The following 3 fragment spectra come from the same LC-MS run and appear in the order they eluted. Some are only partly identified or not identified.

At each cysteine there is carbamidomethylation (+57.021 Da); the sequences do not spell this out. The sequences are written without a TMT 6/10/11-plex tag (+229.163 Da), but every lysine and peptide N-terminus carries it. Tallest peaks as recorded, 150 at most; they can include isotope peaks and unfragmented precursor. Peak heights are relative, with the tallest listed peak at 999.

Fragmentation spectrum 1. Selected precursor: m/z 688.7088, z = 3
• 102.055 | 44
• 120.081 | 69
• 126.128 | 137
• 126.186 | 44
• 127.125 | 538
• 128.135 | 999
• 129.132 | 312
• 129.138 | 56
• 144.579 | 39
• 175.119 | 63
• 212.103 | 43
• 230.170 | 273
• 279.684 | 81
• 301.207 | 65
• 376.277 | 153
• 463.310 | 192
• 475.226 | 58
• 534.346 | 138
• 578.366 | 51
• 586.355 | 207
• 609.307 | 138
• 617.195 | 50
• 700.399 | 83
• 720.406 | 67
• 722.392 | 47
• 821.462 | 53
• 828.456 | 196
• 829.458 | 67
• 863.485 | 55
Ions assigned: 376.277 y1+ +K, 463.310 y2+ +S, 534.346 y3+ +A, 720.406 y5+ +GE, 821.462 y6+ +T, 301.207 b1+ +A, 586.355 b3+ +WV, 700.399 b4+ +N, 828.456 b5+ +Q, 102.055 imm. E, 230.170 intact tag, 126.128 reporter ion, 127.125 reporter ion, 128.135 reporter ion, 129.132 reporter ion, 129.138 reporter ion, 829.458 b5+ iso1
Proposed peptides: {"AWVNQLETATGEASK at M+1": "secure"}
Protein's organism: Danio rerio

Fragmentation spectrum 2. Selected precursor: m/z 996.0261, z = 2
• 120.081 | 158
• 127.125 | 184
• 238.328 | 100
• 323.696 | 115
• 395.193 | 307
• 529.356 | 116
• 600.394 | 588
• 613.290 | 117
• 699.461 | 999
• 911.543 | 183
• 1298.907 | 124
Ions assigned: 529.356 b3+ +TVV, 600.394 b4+ +A, 699.461 b5+ +V, 911.543 b7+ +PD, 120.081 imm. F, 127.125 reporter ion
Proposed peptides: {"TVVAVPDVTEAASGADFL": "uncertain"}

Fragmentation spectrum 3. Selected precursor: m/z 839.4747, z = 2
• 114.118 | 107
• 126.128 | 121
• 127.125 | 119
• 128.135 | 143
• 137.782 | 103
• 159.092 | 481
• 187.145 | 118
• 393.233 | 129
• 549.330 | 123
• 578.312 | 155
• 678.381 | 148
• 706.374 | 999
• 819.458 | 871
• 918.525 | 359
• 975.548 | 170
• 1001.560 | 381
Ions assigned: 393.233 b1+ +Y, 578.312 b3+ +QG, 706.374 b4+ +Q, 819.458 b5+ +L, 918.525 b6+ +V, 1001.560 b7-H2O+, 678.381 a4+, 159.092 imm. W, 126.128 reporter ion, 127.125 reporter ion, 128.135 reporter ion
Proposed peptides: {"YQGQLVTLWDLL": "favoured"}

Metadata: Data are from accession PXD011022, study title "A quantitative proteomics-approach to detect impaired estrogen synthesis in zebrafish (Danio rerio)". The sample under study is from Danio rerio. Sample details: material: liver; time: 21 days exposure. The sample was digested using trypsin. Acquired on Q Exactive.